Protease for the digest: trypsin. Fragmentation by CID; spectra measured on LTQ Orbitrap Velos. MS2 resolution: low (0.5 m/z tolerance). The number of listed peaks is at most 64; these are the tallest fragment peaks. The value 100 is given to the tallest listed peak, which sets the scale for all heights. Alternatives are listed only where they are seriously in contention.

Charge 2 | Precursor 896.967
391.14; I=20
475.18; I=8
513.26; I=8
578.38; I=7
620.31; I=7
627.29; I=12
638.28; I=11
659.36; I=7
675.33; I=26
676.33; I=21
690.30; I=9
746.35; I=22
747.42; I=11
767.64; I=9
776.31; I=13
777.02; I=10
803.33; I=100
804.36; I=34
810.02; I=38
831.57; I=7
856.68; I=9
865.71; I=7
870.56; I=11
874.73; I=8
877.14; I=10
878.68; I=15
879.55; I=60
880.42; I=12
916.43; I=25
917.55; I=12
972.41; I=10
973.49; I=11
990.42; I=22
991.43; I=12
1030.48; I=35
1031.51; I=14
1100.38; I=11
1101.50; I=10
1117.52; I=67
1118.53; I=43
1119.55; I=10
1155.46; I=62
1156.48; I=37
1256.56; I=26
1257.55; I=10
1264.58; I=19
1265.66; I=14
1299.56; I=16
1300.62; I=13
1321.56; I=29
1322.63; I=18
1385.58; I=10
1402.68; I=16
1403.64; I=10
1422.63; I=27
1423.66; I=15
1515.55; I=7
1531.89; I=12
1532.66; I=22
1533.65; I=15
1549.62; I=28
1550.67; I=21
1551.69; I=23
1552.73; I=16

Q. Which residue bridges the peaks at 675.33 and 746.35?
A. It works out to 71.02, which fits alanine (A) (residue mass 71.04).

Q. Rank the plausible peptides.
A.
  LQETGFSNLGAGNLFPK [confident, 99%]

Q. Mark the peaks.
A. y3 (391.14); b6-NH3 (659.36); y6 (675.33); y7 (746.35); y7 iso1 (747.42); y15^2+ (776.31); y8 (803.33); y8 iso1 (804.36); y16-H2O^2+ (831.57); y9 (916.43); y9 iso1 (917.55); b9-H2O (972.41); b9 (990.42); b9 iso1 (991.43); y10 (1030.48); y10 iso1 (1031.51); y11 (1117.52); y12 (1264.58); y12 iso1 (1265.66); y13 (1321.56); y13 iso1 (1322.63); b14-NH3 (1385.58); b14 (1402.68); b14 iso1 (1403.64); y14 (1422.63); y14 iso1 (1423.66); b15-NH3 (1532.66); b15 (1549.62); b15 iso1 (1550.67); y15 (1551.69); y15 iso1 (1552.73)

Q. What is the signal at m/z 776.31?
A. m/z 776.31 is assigned as y15^2+, that is, the last 15 residues (ETGFSNLGAGNLFPK), charge 2+.

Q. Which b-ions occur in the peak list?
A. b9, b14 and b15.